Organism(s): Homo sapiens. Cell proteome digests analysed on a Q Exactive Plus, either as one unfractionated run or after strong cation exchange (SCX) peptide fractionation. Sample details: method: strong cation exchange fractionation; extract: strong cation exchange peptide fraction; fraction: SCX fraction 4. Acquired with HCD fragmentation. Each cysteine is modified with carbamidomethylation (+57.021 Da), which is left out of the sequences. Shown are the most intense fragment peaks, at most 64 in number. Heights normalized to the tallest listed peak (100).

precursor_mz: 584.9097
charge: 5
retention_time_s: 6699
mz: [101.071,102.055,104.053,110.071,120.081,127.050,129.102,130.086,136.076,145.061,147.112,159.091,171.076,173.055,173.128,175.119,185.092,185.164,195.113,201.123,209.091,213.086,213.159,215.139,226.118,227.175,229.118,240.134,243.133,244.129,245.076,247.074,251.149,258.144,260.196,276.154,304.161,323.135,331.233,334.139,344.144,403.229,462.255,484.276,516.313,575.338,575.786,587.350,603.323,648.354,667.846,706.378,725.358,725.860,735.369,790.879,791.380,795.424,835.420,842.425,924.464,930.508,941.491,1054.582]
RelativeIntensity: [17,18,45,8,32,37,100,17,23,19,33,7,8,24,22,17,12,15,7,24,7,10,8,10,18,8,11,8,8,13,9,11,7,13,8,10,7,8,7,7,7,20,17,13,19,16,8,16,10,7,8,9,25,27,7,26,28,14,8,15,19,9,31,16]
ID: AQKHYKKRKGDMDELEKEMLSVEK - very likely, 90%
PTMs: none | Molecular formula: C125H210N36O40S2 | Monoisotopic mass: 2919.4946 Da | Precursor mass error: +6.0 ppm | Matched intensity: 44% | Backbone bonds with an ion: 10 of 23 | From protein: Structural maintenance of chromosomes protein 1A (SMC1A, Q14683) | Taxon: Homo sapiens | Measured neutral mass: 2919.512 Da | Residues whose order the peaks leave open: A1-D11, L15-K17, S21-V22
Ions assigned:
- 147.112: y1
- 276.154: y2
- 462.255: y4
- 575.338: y5
- 706.378: y6
- 835.420: y7
- 603.323: y10++
- 667.846: y11++
- 725.358: y12++
- 790.879: y13++
- 129.102: y1-H2O
- 130.086: y1-NH3
- 258.144: y2-H2O
- 101.071: imm(Q)
- 102.055: imm(E)
- 104.053: imm(M)
- 110.071: imm(H)
- 136.076: imm(Y)
- 725.860: y12++ 13C
- 791.380: y13++ 13C